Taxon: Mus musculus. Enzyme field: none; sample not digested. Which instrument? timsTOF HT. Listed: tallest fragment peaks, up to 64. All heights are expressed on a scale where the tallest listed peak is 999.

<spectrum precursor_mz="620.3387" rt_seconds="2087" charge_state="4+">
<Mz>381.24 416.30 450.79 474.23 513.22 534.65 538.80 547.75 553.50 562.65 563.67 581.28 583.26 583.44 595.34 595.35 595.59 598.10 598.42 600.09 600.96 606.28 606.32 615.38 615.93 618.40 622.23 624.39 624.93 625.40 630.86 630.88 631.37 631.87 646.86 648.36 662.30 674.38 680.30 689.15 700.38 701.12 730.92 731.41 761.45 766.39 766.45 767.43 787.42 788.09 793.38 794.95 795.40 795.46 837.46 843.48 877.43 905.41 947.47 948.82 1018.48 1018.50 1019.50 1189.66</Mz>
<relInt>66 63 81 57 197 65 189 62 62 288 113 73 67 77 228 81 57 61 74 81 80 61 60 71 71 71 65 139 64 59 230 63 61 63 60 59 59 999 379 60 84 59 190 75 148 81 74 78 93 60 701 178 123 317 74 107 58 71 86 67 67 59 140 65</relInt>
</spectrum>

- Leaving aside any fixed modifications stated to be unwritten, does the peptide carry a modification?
  No, none to report.

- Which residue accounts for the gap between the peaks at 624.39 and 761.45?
  The match is histidine (H): gap 137.06, residue mass 137.06.

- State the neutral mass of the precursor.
  Evaluating 4 × (m/z − 1.00728) gives 2477.326 Da.

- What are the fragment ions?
  381.24 y6++; 416.30 y3; 474.23 b10++; 538.80 y9++; 562.65 y16+++; 595.34 y10++; 624.39 y5; 630.86 y11++; 674.38 y12++; 680.30 b7; 730.92 y13++; 761.45 y6; 766.45 y14++; 793.38 b8; 794.95 y15++; 795.46 y15++ isotope; 843.48 y16++; 947.47 b10; 1018.50 b11

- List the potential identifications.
  AAGHLDDLPGALSALSDLHAHKLR 0.99

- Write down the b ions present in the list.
  b7, b8, b10 and b11.